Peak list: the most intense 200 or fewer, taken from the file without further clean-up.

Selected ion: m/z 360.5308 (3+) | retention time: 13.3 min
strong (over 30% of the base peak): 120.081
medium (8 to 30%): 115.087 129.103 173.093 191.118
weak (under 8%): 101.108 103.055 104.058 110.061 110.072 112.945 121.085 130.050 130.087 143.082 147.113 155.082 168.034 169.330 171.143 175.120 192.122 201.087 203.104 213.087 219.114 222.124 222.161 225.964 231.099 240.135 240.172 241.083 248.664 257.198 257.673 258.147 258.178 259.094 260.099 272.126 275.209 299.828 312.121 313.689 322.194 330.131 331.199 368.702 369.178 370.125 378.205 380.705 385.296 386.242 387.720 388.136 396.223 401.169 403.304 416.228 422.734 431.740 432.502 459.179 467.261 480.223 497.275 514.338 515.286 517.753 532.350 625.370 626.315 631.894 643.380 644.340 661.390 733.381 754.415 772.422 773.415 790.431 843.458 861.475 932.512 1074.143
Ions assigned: 147.11 y1 +K, 275.21 y2 +K, 403.30 y3 +K, 532.35 y4 +E, 661.39 y5 +E, 331.20 y5^2, 790.43 y6 +E, 861.48 y7 +A, 932.51 y8 +A, 219.11 b2 +FA, 129.10 y1-H2O, 130.09 y1-NH3, 257.20 y2-H2O, 385.30 y3-H2O, 514.34 y4-H2O, 257.67 y4-H2O^2, 643.38 y5-H2O, 322.19 y5-H2O^2, 772.42 y6-H2O, 773.42 y6-NH3, 843.46 y7-H2O, 191.12 a2, 115.09 int. AA-CO, 143.08 int. AA, 173.09 int. AE-CO, 201.09 int. AE, 231.10 int. EE-CO, 240.14 int. EK-H2O, 241.08 int. EE-H2O, 258.15 int. EK, 259.09 int. EE, 272.13 int. AAE, 312.12 int. AEE-H2O, 330.13 int. AEE, 370.13 int. EEE-H2O, 386.24 int. EKK, 388.14 int. EEE, 401.17 int. AAEE, 515.29 int. EEKK, 101.11 imm(K), 120.08 imm(F), 121.09 imm(F) 13C, 192.12 a2 13C, 260.10 int. EE 13C
Top candidate: FAAEEEKKK
Match confidence: confident
Other contenders: none found
Modifications: none
Formula: C48H78N12O16
Theoretical neutral mass: 1078.5659 Da
Mass error: +4.3 ppm
Bond coverage: 8 of 8
Source protein: ATPase (FUT82_06450, A0A0B7GTE2)
Observed mass: 1078.571 Da

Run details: Proteolytic enzyme: trypsin. These spectra were measured on Q Exactive.